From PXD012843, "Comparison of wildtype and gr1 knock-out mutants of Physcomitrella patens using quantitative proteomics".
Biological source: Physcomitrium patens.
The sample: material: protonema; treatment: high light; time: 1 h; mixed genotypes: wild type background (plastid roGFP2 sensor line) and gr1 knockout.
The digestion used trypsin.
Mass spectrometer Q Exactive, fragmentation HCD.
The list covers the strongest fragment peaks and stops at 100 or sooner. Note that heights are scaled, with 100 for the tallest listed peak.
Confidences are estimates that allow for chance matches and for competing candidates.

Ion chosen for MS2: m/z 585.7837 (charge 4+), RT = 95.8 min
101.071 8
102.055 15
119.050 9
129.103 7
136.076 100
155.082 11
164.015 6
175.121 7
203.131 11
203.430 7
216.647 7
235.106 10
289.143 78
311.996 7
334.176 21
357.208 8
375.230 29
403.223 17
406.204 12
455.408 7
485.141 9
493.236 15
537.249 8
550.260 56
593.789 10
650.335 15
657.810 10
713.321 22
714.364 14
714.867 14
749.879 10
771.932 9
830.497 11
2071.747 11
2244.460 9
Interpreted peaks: 136.076 -> immonium Y; 713.321 -> y7; 102.055 -> immonium E; 650.335 -> b11^2; 493.236 -> y5; 714.867 -> b13^2 iso1; 714.364 -> b13^2; 406.204 -> y4; 593.789 -> b10^2; 749.879 -> b14^2; 537.249 -> b9^2; 175.121 -> y1
Leading candidate: YKEEGHDTIILAGAEYGSGSSR (highly likely)
PTMs: none | Theoretical neutral mass: 2339.1030 Da | Backbone bonds with an ion: 9 of 21 | Precursor neutral mass: 2339.106 Da